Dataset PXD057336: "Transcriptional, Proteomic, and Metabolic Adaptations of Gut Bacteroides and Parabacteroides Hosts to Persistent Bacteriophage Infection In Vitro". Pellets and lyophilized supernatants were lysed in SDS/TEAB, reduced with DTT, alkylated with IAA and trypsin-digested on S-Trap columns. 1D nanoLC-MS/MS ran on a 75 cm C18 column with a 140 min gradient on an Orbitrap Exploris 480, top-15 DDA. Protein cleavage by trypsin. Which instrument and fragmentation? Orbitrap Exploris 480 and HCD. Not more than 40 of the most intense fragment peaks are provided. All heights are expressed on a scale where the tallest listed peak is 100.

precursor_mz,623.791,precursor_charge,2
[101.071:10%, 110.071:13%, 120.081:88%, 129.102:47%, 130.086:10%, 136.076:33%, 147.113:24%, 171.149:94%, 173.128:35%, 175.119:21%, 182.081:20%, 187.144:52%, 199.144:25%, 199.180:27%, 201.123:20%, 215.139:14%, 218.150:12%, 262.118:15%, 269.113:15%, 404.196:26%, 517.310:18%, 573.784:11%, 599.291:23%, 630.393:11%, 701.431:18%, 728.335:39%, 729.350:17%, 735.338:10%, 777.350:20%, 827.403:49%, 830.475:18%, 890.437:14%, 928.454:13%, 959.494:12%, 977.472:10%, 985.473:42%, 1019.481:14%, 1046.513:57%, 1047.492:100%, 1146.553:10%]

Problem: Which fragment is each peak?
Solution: 175.119 is y1 +R, 599.291 is y4 +YFN, 728.335 is y5 +E, 827.403 is y6 +V, 928.454 is y7 +T, 985.473 is y8 +G, 262.118 is b2 +FN, 120.081 is immonium F, 136.076 is immonium Y

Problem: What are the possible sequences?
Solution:
1. FNGTVEYFNR: 90%
Looks chimeric with: SLSEEAITLQR (2+, m/z 623.84): 201.123 is b2, 517.310 is y4, 630.393 is y5, 701.431 is y6, 830.475 is y7